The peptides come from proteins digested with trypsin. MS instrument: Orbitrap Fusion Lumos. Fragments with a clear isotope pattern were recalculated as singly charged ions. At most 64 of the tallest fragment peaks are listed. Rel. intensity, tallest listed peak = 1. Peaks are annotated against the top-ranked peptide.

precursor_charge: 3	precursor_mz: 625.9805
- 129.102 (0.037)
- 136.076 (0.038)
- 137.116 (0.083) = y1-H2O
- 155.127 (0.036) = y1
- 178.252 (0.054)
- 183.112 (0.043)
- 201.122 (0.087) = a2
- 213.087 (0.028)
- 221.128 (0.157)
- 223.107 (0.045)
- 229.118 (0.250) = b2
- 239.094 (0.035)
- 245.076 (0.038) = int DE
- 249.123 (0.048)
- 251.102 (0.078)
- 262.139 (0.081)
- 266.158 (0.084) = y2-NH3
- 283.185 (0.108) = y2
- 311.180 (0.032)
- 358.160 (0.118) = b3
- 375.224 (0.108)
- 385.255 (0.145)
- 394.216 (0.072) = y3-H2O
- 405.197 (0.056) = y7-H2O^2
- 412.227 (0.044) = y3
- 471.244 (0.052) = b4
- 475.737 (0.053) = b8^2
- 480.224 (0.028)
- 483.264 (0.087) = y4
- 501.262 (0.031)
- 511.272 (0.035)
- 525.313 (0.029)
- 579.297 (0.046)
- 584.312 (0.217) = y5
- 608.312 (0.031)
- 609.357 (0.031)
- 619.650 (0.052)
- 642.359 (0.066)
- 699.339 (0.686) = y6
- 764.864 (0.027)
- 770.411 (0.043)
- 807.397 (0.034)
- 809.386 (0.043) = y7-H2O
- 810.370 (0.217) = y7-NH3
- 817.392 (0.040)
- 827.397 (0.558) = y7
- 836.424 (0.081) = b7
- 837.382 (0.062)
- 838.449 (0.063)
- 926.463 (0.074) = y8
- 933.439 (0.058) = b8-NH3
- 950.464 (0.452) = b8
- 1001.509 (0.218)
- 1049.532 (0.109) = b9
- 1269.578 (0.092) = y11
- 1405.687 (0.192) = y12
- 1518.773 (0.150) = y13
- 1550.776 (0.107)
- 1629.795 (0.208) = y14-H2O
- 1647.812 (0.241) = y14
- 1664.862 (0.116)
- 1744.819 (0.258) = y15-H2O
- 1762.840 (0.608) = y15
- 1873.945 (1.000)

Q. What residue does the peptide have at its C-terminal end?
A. K, lysine.

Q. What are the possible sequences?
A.
#1 IDEIK[Label:13C(6)15N(2)]NDNVQDTAEQK[Label:13C(6)15N(2)] (0.99)

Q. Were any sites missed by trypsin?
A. Zero missed sites.